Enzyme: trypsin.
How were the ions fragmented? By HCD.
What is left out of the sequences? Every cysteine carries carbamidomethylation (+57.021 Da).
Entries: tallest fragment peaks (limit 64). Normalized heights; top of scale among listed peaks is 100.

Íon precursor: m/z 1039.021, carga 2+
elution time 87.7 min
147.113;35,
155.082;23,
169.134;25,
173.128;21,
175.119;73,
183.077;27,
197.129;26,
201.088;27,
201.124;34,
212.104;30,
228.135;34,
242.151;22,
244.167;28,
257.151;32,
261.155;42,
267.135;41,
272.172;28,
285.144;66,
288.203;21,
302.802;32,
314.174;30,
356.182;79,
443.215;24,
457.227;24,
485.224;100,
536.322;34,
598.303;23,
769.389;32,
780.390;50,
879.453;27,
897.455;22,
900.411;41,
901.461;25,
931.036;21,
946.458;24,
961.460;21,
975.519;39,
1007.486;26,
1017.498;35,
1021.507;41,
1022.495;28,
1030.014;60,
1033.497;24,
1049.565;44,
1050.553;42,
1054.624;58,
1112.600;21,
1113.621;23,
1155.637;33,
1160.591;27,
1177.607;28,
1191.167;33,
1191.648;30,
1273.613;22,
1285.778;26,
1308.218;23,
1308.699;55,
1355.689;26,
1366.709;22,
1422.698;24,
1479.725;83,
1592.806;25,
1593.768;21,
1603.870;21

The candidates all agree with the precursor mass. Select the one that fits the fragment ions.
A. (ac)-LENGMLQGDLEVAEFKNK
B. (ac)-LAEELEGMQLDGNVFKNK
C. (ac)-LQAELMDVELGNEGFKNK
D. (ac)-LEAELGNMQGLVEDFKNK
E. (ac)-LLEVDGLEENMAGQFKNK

Option D. Matching b and y ions: 5 for A, 9 for B, 6 for C, 16 for D and 4 for E.

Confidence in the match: 90%
Assigned peaks: 147.113 (y1+) | 261.155 (y2+) | 536.322 (y4+) | 780.390 (y6+) | 879.453 (y7+) | 1049.565 (y9+) | 1177.607 (y10+) | 1422.698 (y12+) | 1479.725 (y13+) | 1592.806 (y14+) | 961.460 (y17++) | 285.144 (b2+) | 356.182 (b3+) | 485.224 (b4+) | 598.303 (b5+) | 900.411 (b8+) | 975.519 (y8-NH3+) | 1160.591 (y10-NH3+) | 267.135 (b2-H2O+) | 257.151 (a2+) | 457.227 (a4+) | 1030.014 (precursor-H2O++) | 183.077 (int EA-H2O) | 201.088 (int EA) | 443.215 (int EAEL)